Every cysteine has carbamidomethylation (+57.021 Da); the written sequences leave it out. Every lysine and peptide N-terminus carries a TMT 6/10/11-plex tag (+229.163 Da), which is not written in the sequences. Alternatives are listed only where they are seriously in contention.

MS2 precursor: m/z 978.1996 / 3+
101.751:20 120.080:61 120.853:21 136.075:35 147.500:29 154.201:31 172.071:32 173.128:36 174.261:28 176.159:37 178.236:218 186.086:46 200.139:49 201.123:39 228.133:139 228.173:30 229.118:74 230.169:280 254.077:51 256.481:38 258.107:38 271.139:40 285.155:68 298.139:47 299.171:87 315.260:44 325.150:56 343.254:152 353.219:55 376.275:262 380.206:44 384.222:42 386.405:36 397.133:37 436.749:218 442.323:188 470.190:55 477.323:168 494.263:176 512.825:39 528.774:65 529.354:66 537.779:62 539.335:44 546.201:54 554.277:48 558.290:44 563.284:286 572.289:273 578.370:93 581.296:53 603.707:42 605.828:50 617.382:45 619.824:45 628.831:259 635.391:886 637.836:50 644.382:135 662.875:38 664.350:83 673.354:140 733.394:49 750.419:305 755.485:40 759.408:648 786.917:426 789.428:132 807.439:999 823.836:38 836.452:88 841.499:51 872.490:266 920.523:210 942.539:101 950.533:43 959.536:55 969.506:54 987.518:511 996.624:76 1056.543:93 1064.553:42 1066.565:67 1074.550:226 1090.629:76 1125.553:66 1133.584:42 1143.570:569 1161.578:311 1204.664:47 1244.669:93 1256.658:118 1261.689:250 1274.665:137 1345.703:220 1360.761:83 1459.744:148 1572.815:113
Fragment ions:
807.439 y6+
635.391 y4+
759.408 b5+
1143.570 b9-H2O+
987.518 b7+
1161.578 b9+
750.419 y5+
230.169 cleaved tag
872.490 b6+
376.275 y1+
1261.689 y11+
1074.550 b8+
1345.703 b11+
920.523 y7+
442.323 b2+
477.323 y2+
343.254 b1+
1459.744 b12+
228.133 int(NL)
1274.665 b10+
644.382 b4+
789.428 y6-H2O+
1256.658 b10-H2O+
1572.815 b13+
1056.543 b8-H2O+
578.370 y3+
1244.669 y11-NH3+
299.171 int(LAN)
1360.761 y12+
1090.629 y9+
229.118 int(DL)
285.155 int(GNL)
529.354 b3+
959.536 y8-H2O+
969.506 b7-H2O+
733.394 y5-NH3+
200.139 int(NL-CO)
1204.664 y10+
186.086 int(AN)
617.382 y4-H2O+
315.260 a1+
1133.584 a9+
384.222 int(NLVG)
271.139 int(VGN)
201.123 int(SL)
173.128 int(SL-CO)
172.071 int(GN)
Best match: LVSDDLDSSLANLVGNLGIGN[Deamidated]GTTK, 99%
Mods: deamidation on N21; Theoretical neutral mass: 2931.5806 Da; Mass error: -1.3 ppm; Share of listed intensity explained: 68%; Cleavages seen: 23 of 24; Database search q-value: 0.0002; Protein: ENTH domain-containing protein (PICALM, A0ABI7YYW7); Measured neutral mass: 2931.577 Da; Residues the ladder does not order: L17-G18

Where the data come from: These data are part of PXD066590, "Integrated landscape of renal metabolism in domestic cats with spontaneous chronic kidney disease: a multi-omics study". Sample source (organism): Felis catus. The proteins underwent trypsin digestion. For these measurements the instrument was Orbitrap Fusion Lumos.